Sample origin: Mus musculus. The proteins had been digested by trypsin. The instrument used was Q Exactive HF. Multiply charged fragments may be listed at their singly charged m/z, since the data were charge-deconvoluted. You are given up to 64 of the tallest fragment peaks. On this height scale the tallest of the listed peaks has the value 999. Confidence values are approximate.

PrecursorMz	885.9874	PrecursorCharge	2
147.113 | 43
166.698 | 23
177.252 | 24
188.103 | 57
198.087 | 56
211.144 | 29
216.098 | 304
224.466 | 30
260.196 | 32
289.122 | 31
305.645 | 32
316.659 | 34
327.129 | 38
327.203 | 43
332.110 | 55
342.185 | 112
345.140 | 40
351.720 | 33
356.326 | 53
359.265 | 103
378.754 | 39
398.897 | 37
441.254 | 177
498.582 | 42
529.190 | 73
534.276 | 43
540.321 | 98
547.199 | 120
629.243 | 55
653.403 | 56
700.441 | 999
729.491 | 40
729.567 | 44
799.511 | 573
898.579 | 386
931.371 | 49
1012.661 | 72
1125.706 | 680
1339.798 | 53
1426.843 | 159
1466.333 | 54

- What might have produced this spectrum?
  NTESDVNLVVPLMVIK - near certain, 99%

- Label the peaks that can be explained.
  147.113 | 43 y(1)
166.698 | 23 unassigned
177.252 | 24 unassigned
188.103 | 57 a(2)
198.087 | 56 b(2)-H2O
211.144 | 29 internal-PL
216.098 | 304 b(2)
224.466 | 30 unassigned
260.196 | 32 y(2)
289.122 | 31 unassigned
305.645 | 32 unassigned
316.659 | 34 unassigned
327.129 | 38 b(3)-H2O
327.203 | 43 internal-VNL
332.110 | 55 internal-ESD
342.185 | 112 internal-PLM
345.140 | 40 b(3)
351.720 | 33 unassigned
356.326 | 53 unassigned
359.265 | 103 y(3)
378.754 | 39 unassigned
398.897 | 37 unassigned
441.254 | 177 internal-VPLM
498.582 | 42 unassigned
529.190 | 73 b(5)-H2O
534.276 | 43 unassigned
540.321 | 98 unassigned
547.199 | 120 b(5)
629.243 | 55 b(6)-NH3
653.403 | 56 unassigned
700.441 | 999 y(6)
729.491 | 40 unassigned
729.567 | 44 unassigned
799.511 | 573 y(7)
898.579 | 386 y(8)
931.371 | 49 unassigned
1012.661 | 72 unassigned
1125.706 | 680 y(10)
1339.798 | 53 y(12)
1426.843 | 159 y(13)
1466.333 | 54 unassigned